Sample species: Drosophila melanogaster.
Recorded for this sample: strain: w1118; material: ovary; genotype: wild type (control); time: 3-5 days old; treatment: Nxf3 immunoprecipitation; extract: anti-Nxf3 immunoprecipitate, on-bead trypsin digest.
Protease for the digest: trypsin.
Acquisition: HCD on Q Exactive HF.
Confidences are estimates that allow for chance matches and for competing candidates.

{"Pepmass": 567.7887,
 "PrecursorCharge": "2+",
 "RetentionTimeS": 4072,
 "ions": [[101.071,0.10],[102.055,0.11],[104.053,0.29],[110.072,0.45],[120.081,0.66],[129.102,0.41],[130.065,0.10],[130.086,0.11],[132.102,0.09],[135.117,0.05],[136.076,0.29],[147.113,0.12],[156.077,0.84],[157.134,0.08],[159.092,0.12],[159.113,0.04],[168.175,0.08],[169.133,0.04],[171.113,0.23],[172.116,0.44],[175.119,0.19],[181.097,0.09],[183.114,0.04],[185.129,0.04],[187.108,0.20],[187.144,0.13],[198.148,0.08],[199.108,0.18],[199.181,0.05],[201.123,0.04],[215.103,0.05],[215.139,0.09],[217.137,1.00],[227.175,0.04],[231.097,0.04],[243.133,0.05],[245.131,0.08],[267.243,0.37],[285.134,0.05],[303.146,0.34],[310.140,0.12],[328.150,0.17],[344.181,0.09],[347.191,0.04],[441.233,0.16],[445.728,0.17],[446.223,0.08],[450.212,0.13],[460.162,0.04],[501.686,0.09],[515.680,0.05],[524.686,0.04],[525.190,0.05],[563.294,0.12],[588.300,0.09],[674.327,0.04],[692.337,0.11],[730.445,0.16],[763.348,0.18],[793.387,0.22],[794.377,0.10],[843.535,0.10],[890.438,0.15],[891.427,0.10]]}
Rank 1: MLPTELFFH [firm]
Molecular formula: C55H79N11O13S
Calculated monoisotopic mass: 1133.5580 Da
Precursor mass error: +4.3 ppm
Intensity explained: 58%
Cleavages seen: 7 of 8
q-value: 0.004
Termini: one end was not made by the enzyme
Residues the ladder does not order: M1-L2
Annotation: y1 at 156.077, y2 at 303.146, y3 at 450.212, y4 at 563.294, y5 at 692.337, y6 at 793.387, y7 at 890.438, y7^2 at 445.728, b2 at 245.131, y2-18 at 285.134, y5-18 at 674.327, a2 at 217.137, internal PT-28 at 171.113, internal PT-18 at 181.097, internal PT at 199.108, internal EL-28 at 215.139, internal TE at 231.097, internal EL at 243.133, internal PTE-18 at 310.140, internal PTE at 328.150, internal TEL at 344.181, internal LPTE at 441.233, internal PTELF at 588.300, imm E at 102.055, imm M at 104.053, imm H at 110.072, imm F at 120.081